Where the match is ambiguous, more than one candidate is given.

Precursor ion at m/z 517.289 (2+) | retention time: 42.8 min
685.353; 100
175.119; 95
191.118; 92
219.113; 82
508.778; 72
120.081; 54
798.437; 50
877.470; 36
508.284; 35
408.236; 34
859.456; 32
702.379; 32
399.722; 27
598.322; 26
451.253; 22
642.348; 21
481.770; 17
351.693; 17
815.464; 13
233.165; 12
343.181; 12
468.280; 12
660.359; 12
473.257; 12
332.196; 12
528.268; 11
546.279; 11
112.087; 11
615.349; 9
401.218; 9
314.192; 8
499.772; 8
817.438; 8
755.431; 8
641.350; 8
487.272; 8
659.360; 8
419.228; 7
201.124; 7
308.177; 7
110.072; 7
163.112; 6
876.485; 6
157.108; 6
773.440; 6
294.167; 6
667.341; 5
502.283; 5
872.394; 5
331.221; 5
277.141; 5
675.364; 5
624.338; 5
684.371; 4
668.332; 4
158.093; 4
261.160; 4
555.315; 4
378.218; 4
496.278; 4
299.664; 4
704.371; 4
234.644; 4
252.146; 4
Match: AFISFHRR
P(correct): 99%
PTMs: none | Theoretical neutral mass: 1032.5617 Da | Intensity explained: 82% | From protein: Eukaryotic translation initiation factor 3 subunit G (EIF3G, O75821) | Protein positions: 283-290 | Species: Homo sapiens | Neutral mass: 1032.563 Da
Peak identities:
b6-H2O: 685.353
y1: 175.119
a2: 191.118
b2: 219.113
precursor-NH3++: 508.778
imm. F: 120.081
y6-NH3: 798.437
precursor-H2O++: 508.284
y6++: 408.236
b7: 859.456
y5: 702.379
y6-NH3++: 399.722
y4-NH3: 598.322
y3-NH3: 451.253
y7++: 481.770
y5++: 351.693
y6: 815.464
internal FI-CO: 233.165
b6-H2O++: 343.181
y3: 468.280
y7-NH3++: 473.257
b3: 332.196
internal SFHR: 528.268
imm. R-NH3: 112.087
y4: 615.349
b4-H2O: 401.218
b4: 419.228
internal IS: 201.124
y4++: 308.177
imm. H: 110.072
y1-H2O: 157.108
internal HR: 294.167
y2: 331.221
y5-H2O: 684.371
y1-NH3: 158.093
internal FI: 261.160
y4-NH3++: 299.664

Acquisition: The analysed material came from Homo sapiens. Fragmentation mode: HCD.